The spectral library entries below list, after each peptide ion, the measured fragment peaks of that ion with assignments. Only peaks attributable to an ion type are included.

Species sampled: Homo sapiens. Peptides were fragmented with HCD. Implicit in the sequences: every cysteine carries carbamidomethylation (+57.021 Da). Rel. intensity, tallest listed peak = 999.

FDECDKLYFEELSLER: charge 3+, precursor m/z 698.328
102.055 175 immonium E
120.081 999 immonium F
133.043 54 immonium C(cam)
136.076 410 immonium Y
173.128 76 internal-LS-CO
175.119 200 y1
201.123 116 internal-LS
215.138 47 internal-EL-CO
235.107 116 a2
243.134 48 internal-EL
263.105 89 b2
277.117 57 internal-FE
504.277 227 y4
617.365 150 y5
729.387 50 y6-NH3
746.402 155 y6
851.426 61 y13++
857.439 42 y7-H2O
875.448 155 y7
908.382 64 b7
1022.510 149 y8
1071.447 57 b8
1185.581 126 y9
1298.674 56 y10
Match confidence: 90%

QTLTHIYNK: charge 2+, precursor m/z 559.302
110.071 355 immonium H
129.102 999 y1-H2O
130.086 279 y1-NH3
136.076 450 immonium Y
147.112 363 y1
212.103 246 b2-H2O
213.087 84 b2-NH3
223.154 94 internal-HI-CO
230.115 87 b2
239.114 109 internal-TH
244.129 265 y2-NH3
251.150 105 internal-HI
261.155 494 y2
334.186 69 internal-LTH-H2O
352.198 296 internal-LTH
424.218 623 y3
426.236 71 b4-H2O
520.269 88 y4-NH3
537.301 382 y4
550.298 442 precursor-H2O++
550.793 494 precursor-NH3++
563.289 498 b5-H2O
564.278 865 b5-NH3
581.304 79 b5
674.363 382 y5
676.377 281 b6-H2O
677.362 520 b6-NH3
775.412 295 y6
839.432 98 b7-H2O
840.427 285 b7-NH3
888.496 233 y7
954.480 77 b8-NH3
Match confidence: 99%